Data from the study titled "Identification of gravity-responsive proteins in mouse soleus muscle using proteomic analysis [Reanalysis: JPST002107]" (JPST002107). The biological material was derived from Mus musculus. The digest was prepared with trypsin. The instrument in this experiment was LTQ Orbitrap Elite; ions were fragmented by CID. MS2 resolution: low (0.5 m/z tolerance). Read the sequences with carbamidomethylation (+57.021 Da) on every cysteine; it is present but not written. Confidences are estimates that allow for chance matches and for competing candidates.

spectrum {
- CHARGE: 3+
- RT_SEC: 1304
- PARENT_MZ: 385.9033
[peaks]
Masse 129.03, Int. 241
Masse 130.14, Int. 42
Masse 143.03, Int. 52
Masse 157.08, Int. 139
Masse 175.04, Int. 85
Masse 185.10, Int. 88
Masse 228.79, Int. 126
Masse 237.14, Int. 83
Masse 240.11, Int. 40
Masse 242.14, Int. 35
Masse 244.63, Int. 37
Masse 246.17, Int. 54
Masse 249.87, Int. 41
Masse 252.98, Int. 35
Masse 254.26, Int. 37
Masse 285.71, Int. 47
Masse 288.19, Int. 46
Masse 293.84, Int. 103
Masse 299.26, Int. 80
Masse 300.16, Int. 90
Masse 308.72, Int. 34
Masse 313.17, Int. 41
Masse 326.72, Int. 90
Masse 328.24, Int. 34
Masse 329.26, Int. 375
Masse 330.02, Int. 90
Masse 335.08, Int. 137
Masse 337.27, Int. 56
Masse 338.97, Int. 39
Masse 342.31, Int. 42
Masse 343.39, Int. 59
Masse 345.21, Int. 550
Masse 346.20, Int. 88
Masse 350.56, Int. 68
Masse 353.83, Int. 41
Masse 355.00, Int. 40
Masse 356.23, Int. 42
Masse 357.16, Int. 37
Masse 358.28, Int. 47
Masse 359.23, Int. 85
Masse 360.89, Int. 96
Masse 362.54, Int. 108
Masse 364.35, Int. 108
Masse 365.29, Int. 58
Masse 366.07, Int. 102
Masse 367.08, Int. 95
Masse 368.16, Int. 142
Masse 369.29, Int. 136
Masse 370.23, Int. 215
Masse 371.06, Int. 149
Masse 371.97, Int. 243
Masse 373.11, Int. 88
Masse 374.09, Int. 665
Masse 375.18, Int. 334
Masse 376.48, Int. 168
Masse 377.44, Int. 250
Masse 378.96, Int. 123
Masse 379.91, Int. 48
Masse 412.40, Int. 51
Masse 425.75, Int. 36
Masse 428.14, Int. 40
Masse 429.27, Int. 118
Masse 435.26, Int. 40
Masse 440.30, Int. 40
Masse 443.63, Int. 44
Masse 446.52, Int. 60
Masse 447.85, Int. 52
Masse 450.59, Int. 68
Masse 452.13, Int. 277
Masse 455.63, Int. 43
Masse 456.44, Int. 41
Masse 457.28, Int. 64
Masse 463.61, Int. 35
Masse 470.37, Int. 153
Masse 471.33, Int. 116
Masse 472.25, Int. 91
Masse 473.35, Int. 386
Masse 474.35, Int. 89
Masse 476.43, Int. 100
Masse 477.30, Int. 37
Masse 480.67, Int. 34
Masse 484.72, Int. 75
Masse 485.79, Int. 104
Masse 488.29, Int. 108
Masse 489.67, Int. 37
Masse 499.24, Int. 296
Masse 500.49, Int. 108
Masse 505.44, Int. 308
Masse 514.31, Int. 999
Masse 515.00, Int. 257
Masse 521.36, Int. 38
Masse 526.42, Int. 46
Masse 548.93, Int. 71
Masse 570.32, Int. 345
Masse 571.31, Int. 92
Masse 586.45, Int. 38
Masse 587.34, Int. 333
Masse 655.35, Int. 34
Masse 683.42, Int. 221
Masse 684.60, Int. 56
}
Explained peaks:
175.04  y1
288.19  y2
345.21  y3
473.35  y4
586.45  y5
293.84  y5++
329.26  y6++
370.23  b3
499.24  b4
570.32  b5
683.42  b6
157.08  y1-H2O
474.35  y4 isotope
571.31  b5 isotope
684.60  b6 isotope
Matches:
#1 RNVEAIKGLR [firm]
Modifications: none; Mass error: -0.3 ppm; Organism: Mus musculus; Order not shown by the fragments: R1-V3